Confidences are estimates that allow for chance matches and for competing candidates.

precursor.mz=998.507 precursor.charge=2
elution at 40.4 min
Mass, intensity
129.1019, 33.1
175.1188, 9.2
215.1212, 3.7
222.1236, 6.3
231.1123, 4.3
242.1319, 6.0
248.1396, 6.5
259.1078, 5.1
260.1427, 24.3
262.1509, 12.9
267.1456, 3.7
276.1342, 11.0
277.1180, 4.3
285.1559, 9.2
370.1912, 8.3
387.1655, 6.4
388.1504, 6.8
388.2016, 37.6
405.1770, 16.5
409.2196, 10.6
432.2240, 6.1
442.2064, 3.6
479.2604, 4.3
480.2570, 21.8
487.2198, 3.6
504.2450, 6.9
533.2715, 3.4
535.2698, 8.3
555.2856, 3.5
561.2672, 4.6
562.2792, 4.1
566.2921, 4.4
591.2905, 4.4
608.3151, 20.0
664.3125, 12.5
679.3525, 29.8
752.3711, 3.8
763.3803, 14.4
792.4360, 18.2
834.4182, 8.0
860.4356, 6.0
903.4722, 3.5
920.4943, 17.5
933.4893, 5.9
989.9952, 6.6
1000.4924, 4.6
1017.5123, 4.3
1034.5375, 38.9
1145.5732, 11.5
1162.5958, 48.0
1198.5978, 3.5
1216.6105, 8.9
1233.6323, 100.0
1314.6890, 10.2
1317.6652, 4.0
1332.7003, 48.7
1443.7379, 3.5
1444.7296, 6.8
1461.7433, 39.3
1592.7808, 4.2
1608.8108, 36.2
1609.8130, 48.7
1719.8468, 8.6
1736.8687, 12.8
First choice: MKQFEVAQNQLAQAFSR
P(correct): 99%
Also possible: none found
Formula: C87H138N26O26S | Calculated mass: 1994.9996 Da | Explained intensity: 86% | Cleavages seen: 15 of 16 | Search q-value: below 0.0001 | Observed mass: 1994.999 Da
Matched peaks:
  175.1188 y1
  242.1319 b2-H2O
  248.1396 internal-QF-CO
  259.1078 internal-FE-H2O
  260.1427 b2
  262.1509 y2
  276.1342 internal-QF
  277.1180 internal-FE
  370.1912 b3-H2O
  387.1655 internal-QFE-H2O
  388.2016 b3
  405.1770 internal-QFE
  409.2196 y3
  442.2064 internal-AQNQ
  480.2570 y4
  504.2450 internal-QFEV
  533.2715 internal-KQFE
  535.2698 b4
  591.2905 y5-NH3
  608.3151 y5
  664.3125 b5
  679.3525 y6
  763.3803 b6
  792.4360 y7
  834.4182 b7
  903.4722 y8-NH3
  920.4943 y8
  989.9952 precursor-NH3 2+
  1017.5123 y9-NH3
  1034.5375 y9
  1145.5732 y10-NH3
  1162.5958 y10
  1216.6105 y11-NH3
  1233.6323 y11
  1314.6890 y12-H2O
  1317.6652 b11
  1332.7003 y12
  1443.7379 y13-H2O
  1444.7296 y13-NH3
  1461.7433 y13
  1608.8108 y14
  1609.8130 y14 isotope
  1719.8468 y15-NH3
  1736.8687 y15

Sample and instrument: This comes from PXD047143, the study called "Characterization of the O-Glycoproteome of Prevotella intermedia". Sample from Prevotella intermedia ATCC 25611 = DSM 20706. Experimental condition: strain: ATCC 25611. The protein sample was treated with trypsin for digestion. Measurements were performed with Orbitrap Fusion Lumos as the instrument.